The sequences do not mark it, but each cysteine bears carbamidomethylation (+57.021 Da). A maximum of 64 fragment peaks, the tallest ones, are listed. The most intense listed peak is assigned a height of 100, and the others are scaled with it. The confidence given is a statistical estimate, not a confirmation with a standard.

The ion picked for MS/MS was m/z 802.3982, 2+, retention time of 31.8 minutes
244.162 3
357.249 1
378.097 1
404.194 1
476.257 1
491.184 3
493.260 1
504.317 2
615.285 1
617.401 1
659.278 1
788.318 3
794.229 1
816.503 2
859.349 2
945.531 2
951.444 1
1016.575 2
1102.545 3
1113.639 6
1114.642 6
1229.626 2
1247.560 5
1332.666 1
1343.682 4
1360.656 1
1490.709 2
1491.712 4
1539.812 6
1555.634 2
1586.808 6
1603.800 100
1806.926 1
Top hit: LM[+15.9949]DDPAEAQLFIPK, probability 90%
PTMs: oxidation on M2
Formula: C72H114N16O23S
Intensity explained: 82%
Backbone bonds with an ion: 11 of 13
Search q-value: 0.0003
Observed mass: 1602.782 Da
Order not shown by the fragments: P13-K14
What each peak is: {"y2": 244.16, "y3": 357.25, "M[+15.9949]DD internal": 378.10, "b4": 491.18, "y4": 504.32, "y5": 617.40, "b6": 659.28, "b7": 788.32, "y7": 816.50, "b8": 859.35, "y8": 945.53, "y9": 1016.58, "y10": 1113.64, "y10 13C": 1114.64, "b11": 1247.56, "y12": 1343.68, "b12": 1360.66, "y13": 1490.71, "precursor": 1603.80}

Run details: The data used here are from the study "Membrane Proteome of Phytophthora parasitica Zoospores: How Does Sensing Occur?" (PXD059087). The sample was sourced from Phytophthora nicotianae. Sample details: material: zoospore cell body membrane fraction; time: zoospore stage; medium: V8 liquid medium, then 2% water agar for 7 days, zoospores released in water; extract: membrane-enriched (Mem-PER), SDS-PAGE gel band in-gel tryptic digest. Enzymatic digestion was performed using trypsin. Spectra from timsTOF Pro.